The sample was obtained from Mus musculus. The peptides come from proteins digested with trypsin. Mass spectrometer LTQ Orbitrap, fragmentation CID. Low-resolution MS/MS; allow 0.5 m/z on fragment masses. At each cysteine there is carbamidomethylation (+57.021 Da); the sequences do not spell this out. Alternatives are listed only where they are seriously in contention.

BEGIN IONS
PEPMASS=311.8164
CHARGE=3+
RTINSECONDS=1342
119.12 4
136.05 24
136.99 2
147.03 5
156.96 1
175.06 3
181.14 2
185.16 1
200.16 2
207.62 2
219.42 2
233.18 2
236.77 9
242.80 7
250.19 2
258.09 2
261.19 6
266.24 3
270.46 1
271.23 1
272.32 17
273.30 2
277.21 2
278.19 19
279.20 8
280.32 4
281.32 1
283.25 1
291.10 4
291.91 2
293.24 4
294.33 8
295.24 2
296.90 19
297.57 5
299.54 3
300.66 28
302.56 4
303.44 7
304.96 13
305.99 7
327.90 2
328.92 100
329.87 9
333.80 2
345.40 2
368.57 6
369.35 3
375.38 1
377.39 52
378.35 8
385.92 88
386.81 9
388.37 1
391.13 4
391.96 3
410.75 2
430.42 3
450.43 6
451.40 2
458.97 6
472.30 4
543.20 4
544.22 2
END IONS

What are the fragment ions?
  175.06 y1 +R
  472.30 y3 +CH
  236.77 y3^2
  543.20 y4 +A
  272.32 y4^2
  328.92 y5^2 +L
  385.92 y6^2 +N
  278.19 b2 +YN
  391.13 b3 +L
  136.05 Imm-Y

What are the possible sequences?
YNLACHR
Certainty: high

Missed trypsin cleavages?
None.

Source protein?
Dual E2 ubiquitin-conjugating enzyme/E3 ubiquitin-protein ligase BIRC6 (Birc6, O88738), residues 1942 to 1948.